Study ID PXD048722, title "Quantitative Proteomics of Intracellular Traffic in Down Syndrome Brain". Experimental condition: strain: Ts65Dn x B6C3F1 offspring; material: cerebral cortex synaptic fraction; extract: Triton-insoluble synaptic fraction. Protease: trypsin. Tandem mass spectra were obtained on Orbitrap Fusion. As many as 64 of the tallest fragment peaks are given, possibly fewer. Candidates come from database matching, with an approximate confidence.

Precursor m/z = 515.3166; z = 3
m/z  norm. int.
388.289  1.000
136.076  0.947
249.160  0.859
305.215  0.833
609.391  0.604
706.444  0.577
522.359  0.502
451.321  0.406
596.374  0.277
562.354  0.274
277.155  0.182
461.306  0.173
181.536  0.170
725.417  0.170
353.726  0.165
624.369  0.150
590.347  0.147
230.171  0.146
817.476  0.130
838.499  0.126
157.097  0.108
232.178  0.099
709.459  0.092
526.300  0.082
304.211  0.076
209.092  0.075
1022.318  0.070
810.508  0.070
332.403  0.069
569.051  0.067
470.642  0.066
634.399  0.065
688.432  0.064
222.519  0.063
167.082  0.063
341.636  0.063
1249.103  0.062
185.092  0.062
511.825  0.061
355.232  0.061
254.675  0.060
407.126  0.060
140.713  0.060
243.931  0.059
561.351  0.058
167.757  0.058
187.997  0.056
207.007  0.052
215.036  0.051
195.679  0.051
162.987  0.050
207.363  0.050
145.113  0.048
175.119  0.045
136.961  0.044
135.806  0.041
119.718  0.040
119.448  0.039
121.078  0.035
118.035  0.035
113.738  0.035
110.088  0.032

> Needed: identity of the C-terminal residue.
Lysine, i.e. K.

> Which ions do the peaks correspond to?
m/z 451.321: y1 +K(+304.21)
m/z 522.359: y2 +A
m/z 609.391: y3 +S
m/z 706.444: y4 +P
m/z 353.726: y4²⁺
m/z 634.399: y6²⁺ +K(+304.21)E
m/z 277.155: b2 +LY
m/z 709.459: b3 +K(+304.21)
m/z 355.232: b3²⁺
m/z 838.499: b4 +E
m/z 688.432: y4-H2O
m/z 817.476: y5-H2O
m/z 249.160: a2
m/z 810.508: a4
m/z 157.097: internal-PS-CO
m/z 167.082: internal-PS-H2O
m/z 185.092: internal-PS
m/z 562.354: internal-K(+304.21)E
m/z 596.374: internal-YK(+304.21)
m/z 725.417: internal-YK(+304.21)E
m/z 136.076: imm Y
m/z 305.215: cleaved tag

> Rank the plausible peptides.
LYK(+304.21)EPSAK(+304.21)
Conf.: 99%

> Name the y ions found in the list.
y1, y2, y3, y4 and y6.

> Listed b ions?
b2, b3 and b4.

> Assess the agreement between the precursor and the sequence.
A theoretical m/z of 515.3162 puts the error at +0.8 ppm.

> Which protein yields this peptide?
Calmodulin-regulated spectrin-associated protein 3 (Camsap3, Q80VC9), residues 1115 to 1122; number of other genes with the same peptide: 1.